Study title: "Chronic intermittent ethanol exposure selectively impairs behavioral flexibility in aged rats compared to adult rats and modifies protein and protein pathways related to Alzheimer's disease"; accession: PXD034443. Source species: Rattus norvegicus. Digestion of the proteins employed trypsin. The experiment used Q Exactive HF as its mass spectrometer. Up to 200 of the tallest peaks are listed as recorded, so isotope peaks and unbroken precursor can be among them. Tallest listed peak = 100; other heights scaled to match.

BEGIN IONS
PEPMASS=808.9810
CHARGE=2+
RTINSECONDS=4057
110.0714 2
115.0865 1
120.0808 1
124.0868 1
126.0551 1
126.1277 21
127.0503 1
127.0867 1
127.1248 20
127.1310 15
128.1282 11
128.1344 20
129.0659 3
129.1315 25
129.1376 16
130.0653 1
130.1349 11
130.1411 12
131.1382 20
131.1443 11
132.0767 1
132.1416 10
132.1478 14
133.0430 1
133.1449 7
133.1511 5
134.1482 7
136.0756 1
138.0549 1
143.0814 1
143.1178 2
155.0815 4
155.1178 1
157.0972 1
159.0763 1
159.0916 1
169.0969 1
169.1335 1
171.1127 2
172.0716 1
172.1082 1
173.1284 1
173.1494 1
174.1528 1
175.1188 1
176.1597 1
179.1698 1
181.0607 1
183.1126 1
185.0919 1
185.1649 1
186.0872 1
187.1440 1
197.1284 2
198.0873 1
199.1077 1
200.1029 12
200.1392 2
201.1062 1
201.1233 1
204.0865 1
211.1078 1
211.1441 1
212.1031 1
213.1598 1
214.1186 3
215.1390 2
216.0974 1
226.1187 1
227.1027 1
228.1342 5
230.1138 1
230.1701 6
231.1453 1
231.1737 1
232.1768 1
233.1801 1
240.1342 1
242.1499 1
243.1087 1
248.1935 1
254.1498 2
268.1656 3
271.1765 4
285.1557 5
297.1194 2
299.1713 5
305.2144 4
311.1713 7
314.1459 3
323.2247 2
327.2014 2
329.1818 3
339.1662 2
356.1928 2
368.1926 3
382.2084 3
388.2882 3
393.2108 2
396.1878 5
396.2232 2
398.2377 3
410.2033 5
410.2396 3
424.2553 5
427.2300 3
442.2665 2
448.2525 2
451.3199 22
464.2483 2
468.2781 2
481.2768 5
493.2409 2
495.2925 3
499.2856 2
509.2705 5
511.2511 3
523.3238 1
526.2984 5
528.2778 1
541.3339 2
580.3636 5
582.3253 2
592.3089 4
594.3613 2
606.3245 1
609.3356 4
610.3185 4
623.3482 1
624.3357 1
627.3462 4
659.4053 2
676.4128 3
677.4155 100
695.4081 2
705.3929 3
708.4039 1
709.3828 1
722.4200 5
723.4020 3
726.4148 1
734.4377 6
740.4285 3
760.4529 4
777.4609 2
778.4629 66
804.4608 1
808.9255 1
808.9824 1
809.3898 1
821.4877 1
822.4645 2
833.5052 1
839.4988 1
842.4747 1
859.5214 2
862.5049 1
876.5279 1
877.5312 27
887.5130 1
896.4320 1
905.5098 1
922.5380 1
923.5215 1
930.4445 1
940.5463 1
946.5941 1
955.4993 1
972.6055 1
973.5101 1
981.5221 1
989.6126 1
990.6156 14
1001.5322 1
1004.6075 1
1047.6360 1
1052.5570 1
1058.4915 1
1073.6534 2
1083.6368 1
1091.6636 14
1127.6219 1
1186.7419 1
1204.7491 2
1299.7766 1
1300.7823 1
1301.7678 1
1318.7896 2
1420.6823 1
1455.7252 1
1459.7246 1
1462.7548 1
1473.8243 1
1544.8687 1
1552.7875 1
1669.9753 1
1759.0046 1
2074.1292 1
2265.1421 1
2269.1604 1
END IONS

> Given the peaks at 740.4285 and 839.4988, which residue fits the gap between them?
With a residue mass of 99.0684, valine (V) matches the gap of 99.0703.

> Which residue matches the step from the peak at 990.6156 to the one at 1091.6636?
For a gap of 101.0480, the match is threonine (T), with residue mass 101.0477.

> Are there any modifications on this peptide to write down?
Yes. Modification entry: a TMTpro tag on K13.

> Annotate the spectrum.
677.4155 is y3 | 778.4629 is y4 | 877.5312 is y5 | 129.1315 is tag reporter | 451.3199 is y1 | 126.1277 is tag reporter | 131.1382 is tag reporter | 128.1344 is tag reporter | 127.1248 is tag reporter | 129.1376 is tag reporter | 127.1310 is tag reporter | 132.1478 is tag reporter | 1091.6636 is y7 | 990.6156 is y6 | 130.1411 is tag reporter | 200.1029 is b3 | 131.1443 is tag reporter | 128.1282 is tag reporter | 130.1349 is tag reporter | 132.1416 is tag reporter | 133.1449 is tag reporter | 311.1713 is int(NLT-18) | 134.1482 is tag reporter | 133.1511 is tag reporter | 509.2705 is b6-17 | 580.3636 is y2 | 228.1342 is int(NL) | 285.1557 is int(AVN) | 526.2984 is b6 | 722.4200 is b8-18 | 299.1713 is b4 | 396.1878 is b5-17 | 609.3356 is b7-18 | 305.2144 is tag ion | 271.1765 is a4 | 610.3185 is b7-17 | 760.4529 is y4-18 | 627.3462 is b7 | 214.1186 is int(VN) | 740.4285 is b8 | 723.4020 is b8-17 | 329.1818 is int(NLT) | 398.2377 is int(AVNL) | 822.4645 is b9-17 | 143.1178 is int(AV-28) | 215.1390 is int(LT) | 356.1928 is int(AAVN) | 171.1127 is int(AV) | 1204.7491 is y8 | 200.1392 is int(NL-28) | 594.3613 is y8-17^2 | 859.5214 is y5-18 | 327.2014 is int(VNL) | 197.1284 is int(LT-18) | 442.2665 is int(NLTL) | 659.4053 is y3-18 | 1318.7896 is y9 | 1073.6534 is y7-18 | 839.4988 is b9 | 821.4877 is b9-18 | 242.1499 is int(AAV) | 972.6055 is y6-18 | 187.1440 is int(LT-28) | 201.1233 is int(VT) | 808.9824 is prec^2 | 183.1126 is int(VT-18) | 213.1598 is int(LV) | 199.1077 is int(TP) | 922.5380 is b10-18 | 185.1649 is int(LV-28) | 1186.7419 is y8-18 | 1300.7823 is y9-18 | 940.5463 is b10 | 115.0865 is int(AA-28) | 227.1027 is int(PE) | 173.1284 is int(VT-28) | 923.5215 is b10-17 | 172.1082 is a3 | 201.1062 is b3 M+1 | 1301.7678 is y9-17 | 143.0814 is int(AA)

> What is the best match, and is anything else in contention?
  GAAVNLTLVTPEK[TMTpro]	0.99

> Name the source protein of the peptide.
Mitochondrial glutamate carrier 1 (Slc25a22, A0A0G2K5L2), residues 68 to 80 (not unique: other genes encoding it, 1).